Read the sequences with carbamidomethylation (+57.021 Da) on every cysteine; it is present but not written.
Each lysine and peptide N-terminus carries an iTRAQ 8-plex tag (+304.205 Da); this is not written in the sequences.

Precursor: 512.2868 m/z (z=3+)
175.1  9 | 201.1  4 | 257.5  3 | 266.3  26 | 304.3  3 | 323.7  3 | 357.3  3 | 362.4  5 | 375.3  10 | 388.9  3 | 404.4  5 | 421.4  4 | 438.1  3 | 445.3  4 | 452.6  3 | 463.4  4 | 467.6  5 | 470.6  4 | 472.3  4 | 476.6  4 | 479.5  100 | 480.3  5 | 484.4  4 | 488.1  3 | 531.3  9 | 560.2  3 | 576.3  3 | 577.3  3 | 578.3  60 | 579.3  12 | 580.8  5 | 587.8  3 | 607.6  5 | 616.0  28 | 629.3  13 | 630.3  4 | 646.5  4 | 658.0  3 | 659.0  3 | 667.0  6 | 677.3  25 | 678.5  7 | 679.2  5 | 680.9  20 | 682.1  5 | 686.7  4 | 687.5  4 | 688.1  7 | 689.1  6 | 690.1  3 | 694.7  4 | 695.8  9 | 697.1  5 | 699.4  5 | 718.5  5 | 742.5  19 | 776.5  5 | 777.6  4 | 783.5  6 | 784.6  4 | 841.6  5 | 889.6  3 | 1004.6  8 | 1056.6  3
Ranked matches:
#1 GTDVVLDRAER - 0.99
PTMs: only the fixed ones
Chemical formula: C57[13C]7H111N20[15N]O22
Calculated mass: 1533.8418 Da
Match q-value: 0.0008
Protein: Intracellular hyaluronan-binding protein 4 (Habp4, A1L1K8)
Protein positions: 134-144
Assignments:
y1	175.1
y4++	266.3
y2	304.3
y5++	323.7
b1	362.4
y3	375.3
b2	463.4
y8++	479.5
y4	531.3
b3	578.3
b3 isotope	579.3
b8++	580.8
y5-NH3	629.3
y5-NH3 isotope	630.3
b4	677.3
b4 isotope	678.5
b10++	680.9
y6-NH3	742.5
b5	776.5
b6	889.6
b7	1004.6

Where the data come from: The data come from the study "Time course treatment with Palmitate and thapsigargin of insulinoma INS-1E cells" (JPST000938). Biological source: Rattus rattus. Experimental condition: material: INS-1E insulinoma cells; strain: INS-1E. Cleavage enzyme: trypsin. Note that the data were acquired on LTQ Orbitrap Velos with CID fragmentation. Fragment m/z values are accurate only to about 0.5.